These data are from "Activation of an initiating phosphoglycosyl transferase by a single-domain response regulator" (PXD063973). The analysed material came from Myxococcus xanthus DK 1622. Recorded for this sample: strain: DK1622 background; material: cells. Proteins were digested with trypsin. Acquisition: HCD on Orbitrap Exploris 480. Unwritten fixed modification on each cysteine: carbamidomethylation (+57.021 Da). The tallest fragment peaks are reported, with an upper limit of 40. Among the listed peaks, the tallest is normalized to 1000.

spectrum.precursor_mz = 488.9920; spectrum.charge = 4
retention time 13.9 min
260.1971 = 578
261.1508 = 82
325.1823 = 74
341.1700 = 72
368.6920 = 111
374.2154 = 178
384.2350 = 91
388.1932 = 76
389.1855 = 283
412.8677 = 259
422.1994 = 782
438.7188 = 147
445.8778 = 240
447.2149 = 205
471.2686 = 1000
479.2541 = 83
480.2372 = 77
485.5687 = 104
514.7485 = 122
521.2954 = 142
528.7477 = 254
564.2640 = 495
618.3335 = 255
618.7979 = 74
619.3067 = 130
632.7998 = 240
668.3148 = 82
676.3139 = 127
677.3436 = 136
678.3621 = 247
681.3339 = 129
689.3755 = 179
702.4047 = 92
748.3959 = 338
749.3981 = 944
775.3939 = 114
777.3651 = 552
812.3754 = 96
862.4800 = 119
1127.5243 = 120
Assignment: RNIHQEDYAHAFPGAAR (confidence 99%)
PTMs: none
Elemental formula: C85H125N29O25
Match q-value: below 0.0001
Interpreted peaks:
ion	m/z
b4^2+	261.1508
b5^2+	325.1823
y4	374.2154
b3	384.2350
b10^3+	422.1994
b11^3+	445.8778
b7^2+	447.2149
y5	471.2686
b4	521.2954
b8^2+	528.7477
b9^2+	564.2640
y6	618.3335
b10^2+	632.7998
b11^2+	668.3148
y7	689.3755
b9	1127.5243